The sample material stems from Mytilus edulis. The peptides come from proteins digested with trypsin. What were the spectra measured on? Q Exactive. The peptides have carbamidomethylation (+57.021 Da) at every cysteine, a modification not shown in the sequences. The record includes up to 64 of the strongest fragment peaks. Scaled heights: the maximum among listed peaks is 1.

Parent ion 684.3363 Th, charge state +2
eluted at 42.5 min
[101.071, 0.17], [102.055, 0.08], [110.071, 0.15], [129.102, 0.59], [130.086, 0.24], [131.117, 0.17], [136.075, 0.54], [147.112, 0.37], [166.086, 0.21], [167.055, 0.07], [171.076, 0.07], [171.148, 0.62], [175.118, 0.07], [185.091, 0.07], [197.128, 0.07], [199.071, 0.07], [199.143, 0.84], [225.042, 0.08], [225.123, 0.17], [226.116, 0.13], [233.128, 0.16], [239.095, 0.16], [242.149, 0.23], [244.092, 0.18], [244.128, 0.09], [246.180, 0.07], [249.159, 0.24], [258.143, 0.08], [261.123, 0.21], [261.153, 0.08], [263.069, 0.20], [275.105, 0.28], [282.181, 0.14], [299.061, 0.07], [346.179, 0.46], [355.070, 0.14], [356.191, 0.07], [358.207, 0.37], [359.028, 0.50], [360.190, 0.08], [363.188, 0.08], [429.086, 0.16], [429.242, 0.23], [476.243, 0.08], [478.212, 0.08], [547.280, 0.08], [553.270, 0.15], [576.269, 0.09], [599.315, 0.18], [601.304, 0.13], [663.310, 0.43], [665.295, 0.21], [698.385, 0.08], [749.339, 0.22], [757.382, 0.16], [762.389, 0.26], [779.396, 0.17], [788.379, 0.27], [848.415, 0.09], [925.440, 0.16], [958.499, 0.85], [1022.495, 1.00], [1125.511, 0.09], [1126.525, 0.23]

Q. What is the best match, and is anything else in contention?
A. VVM(ox)PYVSM(ox)APNK (high, 99%)

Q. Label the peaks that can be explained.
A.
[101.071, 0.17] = ?, [102.055, 0.08] = ?, [110.071, 0.15] = ?, [129.102, 0.59] = y1-H2O, [130.086, 0.24] = y1-NH3, [131.117, 0.17] = ?, [136.075, 0.54] = imm Y, [147.112, 0.37] = y1, [166.086, 0.21] = ?, [167.055, 0.07] = ?, [171.076, 0.07] = ?, [171.148, 0.62] = a2, [175.118, 0.07] = ?, [185.091, 0.07] = ?, [197.128, 0.07] = ?, [199.071, 0.07] = ?, [199.143, 0.84] = b2, [225.042, 0.08] = ?, [225.123, 0.17] = ?, [226.116, 0.13] = ?, [233.128, 0.16] = int(PY-CO), [239.095, 0.16] = ?, [242.149, 0.23] = ?, [244.092, 0.18] = ?, [244.128, 0.09] = y2-NH3, [246.180, 0.07] = ?, [249.159, 0.24] = ?, [258.143, 0.08] = ?, [261.123, 0.21] = int(PY), [261.153, 0.08] = y2, [263.069, 0.20] = ?, [275.105, 0.28] = ?, [282.181, 0.14] = b3-CH4SO, [299.061, 0.07] = ?, [346.179, 0.46] = b3, [355.070, 0.14] = ?, [356.191, 0.07] = ?, [358.207, 0.37] = y3, [359.028, 0.50] = ?, [360.190, 0.08] = int(PYV), [363.188, 0.08] = ?, [429.086, 0.16] = ?, [429.242, 0.23] = y4, [476.243, 0.08] = ?, [478.212, 0.08] = ?, [547.280, 0.08] = ?, [553.270, 0.15] = ?, [576.269, 0.09] = ?, [599.315, 0.18] = y6-CH4SO, [601.304, 0.13] = ?, [663.310, 0.43] = y6, [665.295, 0.21] = int(PYVSM(ox)A), [698.385, 0.08] = y7-CH4SO, [749.339, 0.22] = ?, [757.382, 0.16] = ?, [762.389, 0.26] = ?, [779.396, 0.17] = ?, [788.379, 0.27] = ?, [848.415, 0.09] = ?, [925.440, 0.16] = y8, [958.499, 0.85] = y9-CH4SO, [1022.495, 1.00] = y9, [1125.511, 0.09] = ?, [1126.525, 0.23] = ?